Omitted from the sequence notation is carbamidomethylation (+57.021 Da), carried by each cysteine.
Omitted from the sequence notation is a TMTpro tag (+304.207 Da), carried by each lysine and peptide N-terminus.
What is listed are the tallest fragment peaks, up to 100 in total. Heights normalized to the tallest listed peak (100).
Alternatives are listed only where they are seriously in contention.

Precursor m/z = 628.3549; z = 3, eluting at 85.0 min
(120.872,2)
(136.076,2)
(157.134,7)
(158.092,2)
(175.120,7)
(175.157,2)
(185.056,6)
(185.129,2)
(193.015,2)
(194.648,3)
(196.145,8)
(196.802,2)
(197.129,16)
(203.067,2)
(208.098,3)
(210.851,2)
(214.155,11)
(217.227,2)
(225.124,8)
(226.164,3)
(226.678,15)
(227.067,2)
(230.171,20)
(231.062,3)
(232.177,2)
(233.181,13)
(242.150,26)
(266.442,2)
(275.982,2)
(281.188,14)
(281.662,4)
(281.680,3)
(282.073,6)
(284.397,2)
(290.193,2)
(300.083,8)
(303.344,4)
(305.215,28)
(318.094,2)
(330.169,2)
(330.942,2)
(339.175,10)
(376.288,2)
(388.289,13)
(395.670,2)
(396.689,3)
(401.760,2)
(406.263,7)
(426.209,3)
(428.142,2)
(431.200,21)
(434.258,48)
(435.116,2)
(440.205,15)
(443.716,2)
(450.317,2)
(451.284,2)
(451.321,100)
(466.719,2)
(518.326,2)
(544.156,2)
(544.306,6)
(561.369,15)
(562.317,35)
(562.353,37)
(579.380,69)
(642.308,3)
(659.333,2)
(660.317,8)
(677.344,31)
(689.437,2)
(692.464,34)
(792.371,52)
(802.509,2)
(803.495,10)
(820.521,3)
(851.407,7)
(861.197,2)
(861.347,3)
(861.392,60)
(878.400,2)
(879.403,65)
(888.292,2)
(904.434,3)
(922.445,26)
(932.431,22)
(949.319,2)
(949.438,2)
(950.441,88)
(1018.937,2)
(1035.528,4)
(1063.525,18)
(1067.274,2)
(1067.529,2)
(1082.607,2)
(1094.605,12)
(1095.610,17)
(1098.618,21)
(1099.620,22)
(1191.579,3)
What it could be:
1. EQDDSALQIQK | 0.99
Modified residues: only the fixed ones | Elemental formula: C68[13C]14H137N17[15N]4O28 | Calculated monoisotopic mass: 1882.0293 Da | Explained intensity: 72% | Bonds covered: 10 of 10 | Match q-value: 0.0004 | Neutral mass: 1882.043 Da | Stretches of unproven order: none
Peak identities: int AL-CO (157.134); int DS-H2O (185.056); int AL (185.129); int DS (203.067); int LQ-CO (214.155); y1++ (226.164); int DD (231.062); int LQ (242.150); y2-NH3++ (281.680); y2++ (290.193); int DDS-H2O (300.083); intact tag (305.215); int DDS (318.094); a1 (406.263); b1 (434.258); y1 (451.321); b2-H2O (544.306); y2-H2O (561.369); b2 (562.317); y2-NH3 (562.353); y2 (579.380); b3-H2O (659.333); b3-NH3 (660.317); b3 (677.344); y3 (692.464); b4 (792.371); y4-H2O (802.509); y4-NH3 (803.495); y4 (820.521); a5 (851.407); b5-H2O (861.392); b5 (879.403); a6 (922.445); b6-H2O (932.431); b6 (950.441); a7 (1035.528); b7 (1063.525); b8 (1191.579)

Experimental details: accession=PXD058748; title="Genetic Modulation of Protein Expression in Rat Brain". Derived from Rattus norvegicus. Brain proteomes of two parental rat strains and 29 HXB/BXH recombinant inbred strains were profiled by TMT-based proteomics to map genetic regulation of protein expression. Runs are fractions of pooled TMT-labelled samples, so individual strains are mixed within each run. Experimental condition: material: whole brain. The peptides come from proteins digested with trypsin. Instrument: Orbitrap Fusion; fragmentation: HCD.